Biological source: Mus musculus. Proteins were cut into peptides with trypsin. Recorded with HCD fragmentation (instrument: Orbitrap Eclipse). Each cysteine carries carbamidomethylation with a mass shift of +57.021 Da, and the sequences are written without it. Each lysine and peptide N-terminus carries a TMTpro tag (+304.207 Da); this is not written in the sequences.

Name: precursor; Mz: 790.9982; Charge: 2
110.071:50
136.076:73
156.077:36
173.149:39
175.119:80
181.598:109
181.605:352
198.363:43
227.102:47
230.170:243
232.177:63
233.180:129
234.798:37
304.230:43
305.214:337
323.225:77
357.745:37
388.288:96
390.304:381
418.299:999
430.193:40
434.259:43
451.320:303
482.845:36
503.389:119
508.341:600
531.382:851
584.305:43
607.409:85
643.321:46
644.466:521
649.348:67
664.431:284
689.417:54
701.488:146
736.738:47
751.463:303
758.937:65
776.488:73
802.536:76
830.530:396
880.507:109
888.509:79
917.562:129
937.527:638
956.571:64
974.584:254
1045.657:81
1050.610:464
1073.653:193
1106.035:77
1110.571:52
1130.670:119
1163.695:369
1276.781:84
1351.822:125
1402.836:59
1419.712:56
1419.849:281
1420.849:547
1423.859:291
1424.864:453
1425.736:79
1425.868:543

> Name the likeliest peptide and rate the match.
- LIIGESGVGK (almost certain, 99%)

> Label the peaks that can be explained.
305.214	whole tag
390.304	a1
418.299	b1
451.320	y1
503.389	a2
508.341	y2
531.382	b2
607.409	y3
644.466	b3
664.431	y4
701.488	b4
751.463	y5
802.536	a5
830.530	b5
880.507	y6
917.562	b6
937.527	y7
956.571	b7-H2O
974.584	b7
1045.657	a8
1050.610	y8
1073.653	b8
1130.670	b9
1163.695	y9

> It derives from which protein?
Ras-related protein Rab-18 (Rab18, P35293), residues 12 to 21.

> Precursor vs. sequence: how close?
The mass error is +1.5 ppm, as the calculated m/z is 790.9970.

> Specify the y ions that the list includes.
y1, y2, y3, y4, y5, y6, y7, y8 and y9.

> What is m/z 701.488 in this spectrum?
The ion b4 gives the peak at m/z 701.488; it corresponds to the first 4 residues (LIIG), charge 1+.